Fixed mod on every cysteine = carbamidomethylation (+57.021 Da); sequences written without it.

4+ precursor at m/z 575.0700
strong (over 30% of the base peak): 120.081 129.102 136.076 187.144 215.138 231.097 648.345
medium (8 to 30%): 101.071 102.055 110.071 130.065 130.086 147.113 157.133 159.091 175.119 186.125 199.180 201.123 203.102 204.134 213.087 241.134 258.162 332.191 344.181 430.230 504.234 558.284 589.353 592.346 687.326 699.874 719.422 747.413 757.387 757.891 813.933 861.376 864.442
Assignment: TLTELILDAQEHVKNPYKGK (0.90)
PTMs: none | Elemental formula: C103H169N27O32 | Calculated mass: 2296.2427 Da | Error: +3.6 ppm | Explained intensity: 47% | Protein's organism: Homo sapiens | Residues the ladder does not order: T1-L2, T3-I6, A9-N15, P16-K18
Annotation:
ion	m/z
imm. Q	101.071
imm. E	102.055
imm. H	110.071
y1-H2O	129.102
y1-NH3	130.086
imm. Y	136.076
y1	147.113
y2-H2O	186.125
a2	187.144
y2	204.134
b2	215.138
int. LTE	344.181
y5	592.346
y12²⁺	699.874
y13²⁺	757.387
y13²⁺ iso1	757.891
y14²⁺	813.933

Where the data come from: Species: Homo sapiens. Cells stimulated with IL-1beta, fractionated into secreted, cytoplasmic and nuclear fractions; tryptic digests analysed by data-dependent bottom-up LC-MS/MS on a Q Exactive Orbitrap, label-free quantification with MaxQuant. Conditions of this sample: strain: HUVEC (primary human umbilical vein endothelial cells); material: endothelial cells; treatment: interleukin 1-beta; extract: nuclear protein fraction; method: label-free DDA, Q Exactive. Digestion was done with trypsin. For these spectra the fragmentation method was HCD.